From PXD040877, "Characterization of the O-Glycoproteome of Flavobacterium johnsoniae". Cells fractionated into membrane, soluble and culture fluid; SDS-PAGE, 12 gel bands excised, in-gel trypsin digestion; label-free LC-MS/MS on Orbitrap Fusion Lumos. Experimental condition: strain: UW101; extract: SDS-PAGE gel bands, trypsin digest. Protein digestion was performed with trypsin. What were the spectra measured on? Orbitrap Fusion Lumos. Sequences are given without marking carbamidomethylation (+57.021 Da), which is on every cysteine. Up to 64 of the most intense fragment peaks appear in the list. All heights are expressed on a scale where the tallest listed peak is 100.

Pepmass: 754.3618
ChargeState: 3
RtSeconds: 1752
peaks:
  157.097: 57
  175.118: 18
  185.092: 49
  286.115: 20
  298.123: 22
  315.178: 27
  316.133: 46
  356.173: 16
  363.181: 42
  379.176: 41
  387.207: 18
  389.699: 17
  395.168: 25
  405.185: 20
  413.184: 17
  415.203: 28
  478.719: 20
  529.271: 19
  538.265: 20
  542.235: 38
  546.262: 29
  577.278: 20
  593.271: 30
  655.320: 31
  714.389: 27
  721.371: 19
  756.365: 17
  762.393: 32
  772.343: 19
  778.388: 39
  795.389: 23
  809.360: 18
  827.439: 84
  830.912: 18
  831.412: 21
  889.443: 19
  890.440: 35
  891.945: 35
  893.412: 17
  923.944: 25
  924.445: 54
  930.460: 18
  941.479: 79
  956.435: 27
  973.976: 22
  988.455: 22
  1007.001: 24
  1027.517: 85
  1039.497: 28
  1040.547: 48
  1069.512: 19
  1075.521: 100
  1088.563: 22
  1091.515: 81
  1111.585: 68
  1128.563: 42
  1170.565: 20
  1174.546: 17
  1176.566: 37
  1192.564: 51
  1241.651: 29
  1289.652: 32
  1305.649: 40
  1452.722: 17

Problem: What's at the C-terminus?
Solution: Arginine, R.

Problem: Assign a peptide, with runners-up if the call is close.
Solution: SPMVADAHFITPTDGKVN[+0.9840]GM[+15.9949]R
Conf.: secure
Next best: -

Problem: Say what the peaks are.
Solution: 175.118: y1 +R; 379.176: y3 +GM[+15.9949]; 593.271: y5 +VN[+0.9840]; 721.371: y6 +K; 778.388: y7 +G; 389.699: y7^2; 893.412: y8 +D; 1091.515: y10 +PT; 546.262: y10^2; 1192.564: y11 +T; 1305.649: y12 +I; 1452.722: y13 +F; 795.389: y14^2 +H; 830.912: y15^2 +A; 923.944: y17^2 +AD; 185.092: b2 +SP; 316.133: b3 +M; 415.203: b4 +V; 809.360: b8; 405.185: b8^2; 956.435: b9 +F; 478.719: b9^2; 1069.512: b10 +I; 1170.565: b11 +T; 315.178: y3-CH4SO; 529.271: y5-CH4SO; 714.389: y7-CH4SO; 930.460: y9-CH4SO; 1027.517: y10-CH4SO; 1128.563: y11-CH4SO; 1174.546: y11-H2O; 1241.651: y12-CH4SO; 891.945: y17-CH4SO^2; 298.123: b3-H2O; 157.097: a2; 387.207: a4; 356.173: internal-AHF; 395.168: internal-ADAH; 831.412: y15^2 M+1; 924.445: y17^2 M+1

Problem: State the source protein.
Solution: Endonuclease I (Fjoh_4721, A5FAP8), residues 122 to 142; number of other genes with the same peptide: 1.

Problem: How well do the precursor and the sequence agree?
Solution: theoretical_mz=754.3612; error=+0.9 ppm.